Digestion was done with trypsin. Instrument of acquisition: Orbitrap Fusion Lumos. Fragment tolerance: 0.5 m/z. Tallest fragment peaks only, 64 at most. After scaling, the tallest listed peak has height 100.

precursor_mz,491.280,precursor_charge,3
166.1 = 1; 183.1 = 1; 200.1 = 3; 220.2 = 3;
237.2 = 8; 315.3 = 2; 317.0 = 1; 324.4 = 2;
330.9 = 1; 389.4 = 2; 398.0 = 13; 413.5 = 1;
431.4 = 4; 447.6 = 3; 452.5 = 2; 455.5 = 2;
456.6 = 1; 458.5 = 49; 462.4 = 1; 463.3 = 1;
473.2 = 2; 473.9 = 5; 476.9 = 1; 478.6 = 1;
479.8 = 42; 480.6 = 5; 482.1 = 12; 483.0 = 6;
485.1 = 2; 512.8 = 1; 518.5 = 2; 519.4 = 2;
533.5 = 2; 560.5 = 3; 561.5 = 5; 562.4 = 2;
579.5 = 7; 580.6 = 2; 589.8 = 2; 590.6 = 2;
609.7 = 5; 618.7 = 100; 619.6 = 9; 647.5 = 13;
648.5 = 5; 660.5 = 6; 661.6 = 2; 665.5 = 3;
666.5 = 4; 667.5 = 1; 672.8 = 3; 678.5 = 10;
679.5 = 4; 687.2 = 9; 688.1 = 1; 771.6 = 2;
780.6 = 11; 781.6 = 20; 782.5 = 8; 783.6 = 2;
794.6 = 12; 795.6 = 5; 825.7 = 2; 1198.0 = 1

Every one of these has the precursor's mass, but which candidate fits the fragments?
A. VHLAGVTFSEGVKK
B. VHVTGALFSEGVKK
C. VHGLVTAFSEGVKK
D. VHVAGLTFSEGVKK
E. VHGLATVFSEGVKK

E.

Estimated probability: 0.99
Fragment annotation: {"618.7": "y12 2+", "458.5": "y13 3+", "647.5": "y6", "398.0": "y7 2+", "794.6": "y7", "678.5": "b7", "687.2": "y13 2+", "237.2": "b2", "579.5": "b6", "660.5": "b7-H2O", "795.6": "y7 13C", "648.5": "y6 13C", "561.5": "b6-H2O", "431.4": "y4", "679.5": "b7 13C", "560.5": "y5", "447.6": "y8 2+", "661.6": "b7-H2O 13C", "533.5": "y10 2+", "825.7": "b8", "580.6": "b6 13C", "562.4": "b6-H2O 13C"}